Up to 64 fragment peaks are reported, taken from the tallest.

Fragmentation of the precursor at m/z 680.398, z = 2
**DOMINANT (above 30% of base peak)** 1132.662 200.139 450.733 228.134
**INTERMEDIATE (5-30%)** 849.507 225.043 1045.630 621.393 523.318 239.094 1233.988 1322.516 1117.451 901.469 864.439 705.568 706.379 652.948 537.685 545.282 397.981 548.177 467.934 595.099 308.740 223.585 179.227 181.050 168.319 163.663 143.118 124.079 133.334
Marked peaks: 621.393 y5, 849.507 y7 +LD, 1045.630 y9 +PV, 523.318 y9^2, 1132.662 y10 +S, 228.134 b2 +NI, 200.139 a2
Rank 1: NISPVLDFLITK
Confidence: highly likely
Modifications: none
Molecular formula: C64H106N14O18
Theoretical neutral mass: 1358.7810 Da
Bonds covered: 4 of 11
Neutral mass: 1358.781 Da
Order not shown by the fragments: N1-I2, P4-V5, L6-D7, F8-K12

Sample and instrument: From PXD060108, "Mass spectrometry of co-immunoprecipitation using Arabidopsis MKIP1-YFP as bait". The material is from Arabidopsis thaliana. The sample: strain: Col-0; extract: anti-YFP co-immunoprecipitate. Protein digestion was performed with trypsin. The instrument in this experiment was Q Exactive. Charge deconvolution was applied to those fragments whose charge was readable.